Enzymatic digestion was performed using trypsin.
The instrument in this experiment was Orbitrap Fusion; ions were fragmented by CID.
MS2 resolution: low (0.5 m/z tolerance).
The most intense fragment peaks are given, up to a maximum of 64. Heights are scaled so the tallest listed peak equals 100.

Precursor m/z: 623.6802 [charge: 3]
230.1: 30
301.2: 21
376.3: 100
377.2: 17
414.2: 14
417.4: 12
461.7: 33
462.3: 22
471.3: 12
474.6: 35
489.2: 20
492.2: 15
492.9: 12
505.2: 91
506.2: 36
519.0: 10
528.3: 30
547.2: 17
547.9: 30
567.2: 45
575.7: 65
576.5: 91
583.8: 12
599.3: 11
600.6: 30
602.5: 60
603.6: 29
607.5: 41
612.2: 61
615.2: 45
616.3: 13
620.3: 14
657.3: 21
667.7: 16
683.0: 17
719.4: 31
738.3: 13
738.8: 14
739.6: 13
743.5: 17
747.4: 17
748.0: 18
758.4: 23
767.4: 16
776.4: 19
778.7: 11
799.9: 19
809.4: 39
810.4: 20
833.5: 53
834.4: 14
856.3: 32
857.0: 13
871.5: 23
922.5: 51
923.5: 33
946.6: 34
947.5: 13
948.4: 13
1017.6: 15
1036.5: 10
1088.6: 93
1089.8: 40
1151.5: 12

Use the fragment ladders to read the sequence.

Precursor at m/z 623.6802 and 3+, hence neutral mass 1868.019 Da.

The y series goes from the C-terminus, and its starting value is water plus a proton (19.018):
y1 376.3: +357.3 = K(+229.16)
y2 505.2: +128.9 = E
y3 620.3: +115.1 = D
y4 719.4: +99.1 = V
y5 776.4: +57.0 = G
y6 833.5: +57.1 = G
Mass difference, last y ion to MH+: 1035.5 = a stretch that the mass alone does not identify

b ladder, starting at 1.007 for a proton, read from the N-terminus:
b 809.4: +808.4 = a stretch that the mass alone does not identify
b 922.5: +113.1 = L/I
b 1036.5: +114.0 = N

Result: <gap 808.4>LNGGVDEK(tmt), incomplete where a mass is shown. I and L are not distinguished.

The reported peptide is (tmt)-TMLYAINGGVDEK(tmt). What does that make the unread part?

- (tmt)-TMLYA: calculated 808.436, observed 808.4
Whole peptide: calculated 1868.012 Da, measured 1868.019.

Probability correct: 0.99
Annotated peaks: 376.3 is y_1, 505.2 is y_2, 620.3 is y_3, 719.4 is y_4, 776.4 is y_5, 833.5 is y_6, 417.4 is y_6(2+), 474.6 is y_7(2+), 809.4 is b_5, 922.5 is b_6, 461.7 is b_6(2+), 1036.5 is b_7, 519.0 is b_7(2+), 575.7 is b_9(2+), 683.0 is b_11(2+), 747.4 is b_12(2+), 758.4 is y_5-H2O, 738.3 is b_4 or b_12-H2O(2+), 377.2 is y_1 iso1, 506.2 is y_2 iso1, 810.4 is b_5 iso1, 834.4 is y_6 iso1, 923.5 is b_6 iso1